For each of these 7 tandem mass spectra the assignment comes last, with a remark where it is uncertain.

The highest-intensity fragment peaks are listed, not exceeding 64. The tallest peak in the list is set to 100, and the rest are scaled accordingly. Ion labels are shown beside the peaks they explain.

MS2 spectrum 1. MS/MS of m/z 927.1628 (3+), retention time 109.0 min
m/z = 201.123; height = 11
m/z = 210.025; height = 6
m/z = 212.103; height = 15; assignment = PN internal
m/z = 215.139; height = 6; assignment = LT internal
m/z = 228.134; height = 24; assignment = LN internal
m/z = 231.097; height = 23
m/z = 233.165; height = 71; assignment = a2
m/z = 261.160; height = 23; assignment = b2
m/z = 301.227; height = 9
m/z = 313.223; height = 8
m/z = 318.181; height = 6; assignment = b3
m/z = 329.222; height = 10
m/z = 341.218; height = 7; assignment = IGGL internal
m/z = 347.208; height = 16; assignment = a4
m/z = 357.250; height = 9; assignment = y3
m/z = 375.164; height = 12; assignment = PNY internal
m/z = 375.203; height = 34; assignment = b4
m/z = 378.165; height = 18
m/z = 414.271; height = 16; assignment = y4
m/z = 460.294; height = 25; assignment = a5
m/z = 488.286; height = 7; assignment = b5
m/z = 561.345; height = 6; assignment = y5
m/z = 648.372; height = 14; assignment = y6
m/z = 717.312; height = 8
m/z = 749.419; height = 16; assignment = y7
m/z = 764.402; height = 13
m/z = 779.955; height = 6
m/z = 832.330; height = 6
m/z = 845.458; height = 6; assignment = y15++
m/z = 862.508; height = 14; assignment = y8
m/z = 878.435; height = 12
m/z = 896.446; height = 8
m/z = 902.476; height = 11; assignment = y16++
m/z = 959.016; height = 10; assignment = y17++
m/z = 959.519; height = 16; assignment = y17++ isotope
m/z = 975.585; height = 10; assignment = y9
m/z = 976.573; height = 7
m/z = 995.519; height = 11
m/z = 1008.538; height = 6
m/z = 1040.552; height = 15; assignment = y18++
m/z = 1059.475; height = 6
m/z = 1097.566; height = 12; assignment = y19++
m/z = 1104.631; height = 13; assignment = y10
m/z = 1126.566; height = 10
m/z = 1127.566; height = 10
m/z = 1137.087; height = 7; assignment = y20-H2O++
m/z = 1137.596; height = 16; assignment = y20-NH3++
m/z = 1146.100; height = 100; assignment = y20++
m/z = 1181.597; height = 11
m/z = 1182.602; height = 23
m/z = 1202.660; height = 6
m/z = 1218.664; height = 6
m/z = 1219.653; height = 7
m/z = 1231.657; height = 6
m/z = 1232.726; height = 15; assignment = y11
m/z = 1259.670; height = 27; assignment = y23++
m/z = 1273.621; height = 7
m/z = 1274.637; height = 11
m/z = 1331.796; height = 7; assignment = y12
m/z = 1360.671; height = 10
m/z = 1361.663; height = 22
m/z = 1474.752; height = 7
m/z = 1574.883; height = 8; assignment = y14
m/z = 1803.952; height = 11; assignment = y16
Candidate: FIGGLPNYLNDDQVKELLTSFGPLK via the M+1 peak
Match confidence: probable, 90%

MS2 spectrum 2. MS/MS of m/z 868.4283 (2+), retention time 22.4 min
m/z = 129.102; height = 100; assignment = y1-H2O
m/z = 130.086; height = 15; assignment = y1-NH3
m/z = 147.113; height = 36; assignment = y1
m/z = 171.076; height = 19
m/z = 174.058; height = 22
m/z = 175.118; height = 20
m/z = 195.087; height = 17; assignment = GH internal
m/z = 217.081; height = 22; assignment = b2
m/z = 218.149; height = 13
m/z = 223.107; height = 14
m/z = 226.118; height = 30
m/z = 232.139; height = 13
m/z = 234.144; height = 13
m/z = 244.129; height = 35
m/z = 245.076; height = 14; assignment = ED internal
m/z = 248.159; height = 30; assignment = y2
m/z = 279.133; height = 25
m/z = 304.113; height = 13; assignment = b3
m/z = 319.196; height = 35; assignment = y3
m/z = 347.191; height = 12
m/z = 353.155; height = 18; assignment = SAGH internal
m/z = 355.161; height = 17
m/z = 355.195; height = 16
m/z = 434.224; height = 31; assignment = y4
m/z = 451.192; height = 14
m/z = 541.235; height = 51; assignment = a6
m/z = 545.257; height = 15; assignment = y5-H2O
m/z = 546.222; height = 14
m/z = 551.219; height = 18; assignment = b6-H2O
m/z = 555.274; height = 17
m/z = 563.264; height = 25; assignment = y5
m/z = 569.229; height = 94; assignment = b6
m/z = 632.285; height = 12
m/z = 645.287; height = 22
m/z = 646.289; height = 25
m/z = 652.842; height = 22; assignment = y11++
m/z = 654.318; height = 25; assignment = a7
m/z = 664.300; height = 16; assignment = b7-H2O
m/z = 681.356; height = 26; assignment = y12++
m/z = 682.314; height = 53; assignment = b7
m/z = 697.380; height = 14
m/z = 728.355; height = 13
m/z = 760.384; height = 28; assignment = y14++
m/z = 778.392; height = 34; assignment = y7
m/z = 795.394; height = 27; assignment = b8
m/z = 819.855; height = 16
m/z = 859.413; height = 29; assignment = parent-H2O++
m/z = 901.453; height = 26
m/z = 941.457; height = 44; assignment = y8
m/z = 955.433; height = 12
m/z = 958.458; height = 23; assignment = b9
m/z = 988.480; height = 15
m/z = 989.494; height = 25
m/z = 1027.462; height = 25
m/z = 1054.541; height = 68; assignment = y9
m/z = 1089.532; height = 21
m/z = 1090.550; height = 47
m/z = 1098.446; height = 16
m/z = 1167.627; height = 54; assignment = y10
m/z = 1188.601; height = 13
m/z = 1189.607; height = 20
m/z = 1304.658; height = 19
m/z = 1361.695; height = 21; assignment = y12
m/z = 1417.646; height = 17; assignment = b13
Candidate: TDSAGHILYSKEDATK
Match confidence: confident, 99%

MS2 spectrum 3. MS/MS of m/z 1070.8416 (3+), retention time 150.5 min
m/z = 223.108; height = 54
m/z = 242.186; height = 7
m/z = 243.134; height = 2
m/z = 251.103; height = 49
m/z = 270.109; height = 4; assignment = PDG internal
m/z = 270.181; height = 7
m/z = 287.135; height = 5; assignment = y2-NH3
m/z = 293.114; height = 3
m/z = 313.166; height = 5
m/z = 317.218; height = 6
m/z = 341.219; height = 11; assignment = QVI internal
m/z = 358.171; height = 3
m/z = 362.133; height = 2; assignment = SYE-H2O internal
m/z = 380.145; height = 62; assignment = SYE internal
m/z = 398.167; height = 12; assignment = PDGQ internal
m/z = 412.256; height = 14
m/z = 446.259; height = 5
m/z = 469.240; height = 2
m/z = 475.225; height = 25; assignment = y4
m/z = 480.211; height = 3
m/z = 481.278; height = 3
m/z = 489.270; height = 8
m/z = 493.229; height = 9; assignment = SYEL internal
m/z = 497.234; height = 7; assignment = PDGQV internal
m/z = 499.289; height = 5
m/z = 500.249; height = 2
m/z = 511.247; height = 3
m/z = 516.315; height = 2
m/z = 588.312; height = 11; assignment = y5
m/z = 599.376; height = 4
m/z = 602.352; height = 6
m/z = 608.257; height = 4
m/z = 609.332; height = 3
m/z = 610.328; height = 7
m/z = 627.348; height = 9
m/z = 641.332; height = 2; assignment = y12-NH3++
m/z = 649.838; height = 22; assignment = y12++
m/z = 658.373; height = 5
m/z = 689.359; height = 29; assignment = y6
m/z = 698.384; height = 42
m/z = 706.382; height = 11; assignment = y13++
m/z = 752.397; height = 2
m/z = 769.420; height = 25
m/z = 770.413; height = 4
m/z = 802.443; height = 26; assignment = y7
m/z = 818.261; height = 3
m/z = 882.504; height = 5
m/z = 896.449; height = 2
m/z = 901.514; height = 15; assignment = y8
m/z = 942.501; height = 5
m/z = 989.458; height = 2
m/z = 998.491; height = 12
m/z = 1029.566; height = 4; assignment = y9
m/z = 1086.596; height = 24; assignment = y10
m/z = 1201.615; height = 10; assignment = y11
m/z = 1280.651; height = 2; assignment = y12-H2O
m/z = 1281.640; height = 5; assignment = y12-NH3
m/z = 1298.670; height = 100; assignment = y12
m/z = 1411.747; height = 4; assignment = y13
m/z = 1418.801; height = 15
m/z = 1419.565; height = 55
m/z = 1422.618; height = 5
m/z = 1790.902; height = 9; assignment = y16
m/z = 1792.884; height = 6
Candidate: [-17.0265]-QEMAMAASSSSVEKSYELPDGQVITIGNER
Match confidence: probable, 90%

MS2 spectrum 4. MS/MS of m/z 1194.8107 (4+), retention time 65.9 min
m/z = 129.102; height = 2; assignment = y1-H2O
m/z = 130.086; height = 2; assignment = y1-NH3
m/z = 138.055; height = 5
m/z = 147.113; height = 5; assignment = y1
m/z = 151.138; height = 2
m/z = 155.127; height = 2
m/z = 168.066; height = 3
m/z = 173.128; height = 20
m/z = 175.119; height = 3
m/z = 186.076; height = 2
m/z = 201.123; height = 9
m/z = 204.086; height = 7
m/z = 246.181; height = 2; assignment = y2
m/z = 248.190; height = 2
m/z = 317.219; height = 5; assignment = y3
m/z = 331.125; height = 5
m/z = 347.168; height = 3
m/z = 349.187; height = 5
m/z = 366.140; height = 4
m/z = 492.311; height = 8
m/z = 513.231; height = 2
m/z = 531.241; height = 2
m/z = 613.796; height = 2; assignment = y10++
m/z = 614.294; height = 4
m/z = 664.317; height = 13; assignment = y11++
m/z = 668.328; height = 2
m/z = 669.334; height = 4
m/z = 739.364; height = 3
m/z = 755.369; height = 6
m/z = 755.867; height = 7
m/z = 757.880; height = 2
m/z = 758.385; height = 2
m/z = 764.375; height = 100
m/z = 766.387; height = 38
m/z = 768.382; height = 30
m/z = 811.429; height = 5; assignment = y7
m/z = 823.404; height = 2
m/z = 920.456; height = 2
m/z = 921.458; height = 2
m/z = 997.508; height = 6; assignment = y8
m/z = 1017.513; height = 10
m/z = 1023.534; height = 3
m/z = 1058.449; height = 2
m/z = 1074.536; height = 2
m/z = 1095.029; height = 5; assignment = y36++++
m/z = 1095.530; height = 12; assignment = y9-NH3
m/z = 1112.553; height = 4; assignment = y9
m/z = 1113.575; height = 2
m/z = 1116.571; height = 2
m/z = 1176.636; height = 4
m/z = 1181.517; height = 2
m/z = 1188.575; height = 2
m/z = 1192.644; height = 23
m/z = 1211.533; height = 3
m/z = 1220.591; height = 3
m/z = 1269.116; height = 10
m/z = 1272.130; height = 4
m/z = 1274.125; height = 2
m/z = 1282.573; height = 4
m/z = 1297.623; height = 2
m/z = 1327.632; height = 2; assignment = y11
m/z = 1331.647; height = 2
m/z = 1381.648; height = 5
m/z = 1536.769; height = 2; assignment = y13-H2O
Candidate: [+43.0058]-ELNKTKPIWTRNPDDITNEEYGEFC[+57.0215]KNLTNDWEDHLAVK
Match confidence: possible, 60%

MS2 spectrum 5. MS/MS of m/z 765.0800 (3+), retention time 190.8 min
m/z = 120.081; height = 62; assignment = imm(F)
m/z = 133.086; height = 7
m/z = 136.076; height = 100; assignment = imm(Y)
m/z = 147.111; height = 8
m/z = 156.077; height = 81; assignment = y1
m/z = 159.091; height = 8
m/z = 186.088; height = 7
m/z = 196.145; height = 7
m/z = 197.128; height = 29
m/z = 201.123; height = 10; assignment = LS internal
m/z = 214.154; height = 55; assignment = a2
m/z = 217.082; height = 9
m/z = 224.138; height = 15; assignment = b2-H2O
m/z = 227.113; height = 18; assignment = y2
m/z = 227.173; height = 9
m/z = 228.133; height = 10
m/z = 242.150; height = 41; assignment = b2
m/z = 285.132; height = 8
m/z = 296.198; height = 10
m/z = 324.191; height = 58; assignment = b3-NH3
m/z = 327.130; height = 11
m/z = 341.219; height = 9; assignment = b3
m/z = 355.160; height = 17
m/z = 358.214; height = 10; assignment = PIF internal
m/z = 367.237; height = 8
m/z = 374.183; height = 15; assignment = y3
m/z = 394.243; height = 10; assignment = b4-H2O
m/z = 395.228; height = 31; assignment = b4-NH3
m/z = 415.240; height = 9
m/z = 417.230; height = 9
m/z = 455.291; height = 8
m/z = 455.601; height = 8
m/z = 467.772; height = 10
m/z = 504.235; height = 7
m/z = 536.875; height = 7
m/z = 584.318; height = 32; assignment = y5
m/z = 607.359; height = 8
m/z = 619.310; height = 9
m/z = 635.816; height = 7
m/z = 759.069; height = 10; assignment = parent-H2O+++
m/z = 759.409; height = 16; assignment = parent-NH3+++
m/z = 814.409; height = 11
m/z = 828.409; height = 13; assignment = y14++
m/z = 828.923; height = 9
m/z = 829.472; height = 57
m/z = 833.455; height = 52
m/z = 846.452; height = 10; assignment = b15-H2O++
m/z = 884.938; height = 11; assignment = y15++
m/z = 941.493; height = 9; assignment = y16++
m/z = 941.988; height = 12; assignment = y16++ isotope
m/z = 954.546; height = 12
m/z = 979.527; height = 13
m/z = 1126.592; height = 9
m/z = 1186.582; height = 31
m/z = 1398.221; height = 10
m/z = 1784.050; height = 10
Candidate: QLVALLEELSAEHYLPIFAH
Match confidence: probable, 90%

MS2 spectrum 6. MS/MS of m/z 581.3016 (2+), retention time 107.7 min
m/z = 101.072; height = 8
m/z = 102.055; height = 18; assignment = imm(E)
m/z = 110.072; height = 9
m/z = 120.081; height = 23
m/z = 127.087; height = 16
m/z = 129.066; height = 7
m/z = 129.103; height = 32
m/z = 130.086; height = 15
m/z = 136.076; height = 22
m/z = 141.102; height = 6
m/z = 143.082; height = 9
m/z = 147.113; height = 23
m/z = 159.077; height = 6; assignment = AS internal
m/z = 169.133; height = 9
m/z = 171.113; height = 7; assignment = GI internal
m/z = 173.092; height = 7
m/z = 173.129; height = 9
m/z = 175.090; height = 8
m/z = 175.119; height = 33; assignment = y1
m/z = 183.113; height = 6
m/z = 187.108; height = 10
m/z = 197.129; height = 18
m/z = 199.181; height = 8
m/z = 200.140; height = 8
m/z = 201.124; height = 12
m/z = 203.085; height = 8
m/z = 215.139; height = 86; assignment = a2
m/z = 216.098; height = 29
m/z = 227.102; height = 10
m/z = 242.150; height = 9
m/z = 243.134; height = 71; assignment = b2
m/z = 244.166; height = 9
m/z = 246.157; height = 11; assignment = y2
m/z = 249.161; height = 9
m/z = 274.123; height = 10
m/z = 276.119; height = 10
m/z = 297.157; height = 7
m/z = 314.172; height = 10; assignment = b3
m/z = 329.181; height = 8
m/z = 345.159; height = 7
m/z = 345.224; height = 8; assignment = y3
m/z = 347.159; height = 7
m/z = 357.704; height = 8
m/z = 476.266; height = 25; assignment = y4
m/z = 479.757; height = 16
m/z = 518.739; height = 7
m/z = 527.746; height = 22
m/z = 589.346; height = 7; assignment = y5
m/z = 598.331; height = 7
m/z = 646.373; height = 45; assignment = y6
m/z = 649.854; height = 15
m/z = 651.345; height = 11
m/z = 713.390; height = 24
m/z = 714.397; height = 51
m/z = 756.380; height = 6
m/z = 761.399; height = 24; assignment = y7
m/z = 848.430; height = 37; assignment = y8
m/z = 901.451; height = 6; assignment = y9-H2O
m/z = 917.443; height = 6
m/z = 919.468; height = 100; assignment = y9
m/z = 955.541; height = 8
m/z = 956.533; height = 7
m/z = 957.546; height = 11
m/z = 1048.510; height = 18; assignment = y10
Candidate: LEASDGIMVAR
Match confidence: confident, 99%

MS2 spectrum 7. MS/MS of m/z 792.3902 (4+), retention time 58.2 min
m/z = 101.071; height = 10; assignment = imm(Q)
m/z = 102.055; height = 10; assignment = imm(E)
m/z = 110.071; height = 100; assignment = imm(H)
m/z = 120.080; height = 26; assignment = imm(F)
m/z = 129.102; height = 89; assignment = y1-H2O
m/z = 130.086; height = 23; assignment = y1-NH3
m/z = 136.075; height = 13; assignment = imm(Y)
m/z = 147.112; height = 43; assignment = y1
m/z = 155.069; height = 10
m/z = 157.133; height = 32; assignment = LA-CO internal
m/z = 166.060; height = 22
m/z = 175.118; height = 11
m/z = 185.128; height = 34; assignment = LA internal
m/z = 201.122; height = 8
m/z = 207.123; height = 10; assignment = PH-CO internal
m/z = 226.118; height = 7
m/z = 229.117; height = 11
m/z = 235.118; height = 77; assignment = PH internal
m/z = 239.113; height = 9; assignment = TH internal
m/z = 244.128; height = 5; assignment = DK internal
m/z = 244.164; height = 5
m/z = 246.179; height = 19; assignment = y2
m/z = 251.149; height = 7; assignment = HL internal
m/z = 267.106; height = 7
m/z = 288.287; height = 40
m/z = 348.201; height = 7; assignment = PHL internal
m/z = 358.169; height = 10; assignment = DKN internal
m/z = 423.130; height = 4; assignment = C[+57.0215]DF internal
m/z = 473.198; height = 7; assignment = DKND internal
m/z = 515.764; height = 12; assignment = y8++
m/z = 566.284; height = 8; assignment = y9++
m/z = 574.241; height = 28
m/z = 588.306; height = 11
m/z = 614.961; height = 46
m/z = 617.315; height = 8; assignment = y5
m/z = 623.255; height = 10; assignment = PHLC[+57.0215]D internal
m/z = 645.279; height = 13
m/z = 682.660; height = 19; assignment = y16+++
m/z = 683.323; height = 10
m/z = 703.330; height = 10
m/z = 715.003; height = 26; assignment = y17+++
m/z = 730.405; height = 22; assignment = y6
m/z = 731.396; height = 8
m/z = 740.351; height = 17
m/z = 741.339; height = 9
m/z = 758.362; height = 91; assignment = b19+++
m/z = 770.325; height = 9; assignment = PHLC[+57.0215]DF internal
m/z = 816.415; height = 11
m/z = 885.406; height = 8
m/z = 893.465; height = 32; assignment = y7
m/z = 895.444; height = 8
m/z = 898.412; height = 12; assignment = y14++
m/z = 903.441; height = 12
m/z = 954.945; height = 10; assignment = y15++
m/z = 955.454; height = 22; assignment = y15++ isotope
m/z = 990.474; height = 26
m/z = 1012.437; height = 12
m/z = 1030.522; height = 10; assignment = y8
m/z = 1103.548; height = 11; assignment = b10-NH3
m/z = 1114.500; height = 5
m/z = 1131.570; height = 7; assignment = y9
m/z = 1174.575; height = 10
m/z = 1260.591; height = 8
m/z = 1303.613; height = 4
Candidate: HKLATDKNDPHLC[+57.0215]DFIETHYLNEQVK via the M+1 peak
Match confidence: probable, 85%
Other possibilities: HKLATDKN[+0.9840]DPHLC[+57.0215]DFIETHYLNEQVK, unlikely, 5%

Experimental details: Taxonomy: Homo sapiens. Peptide fragmentation: HCD.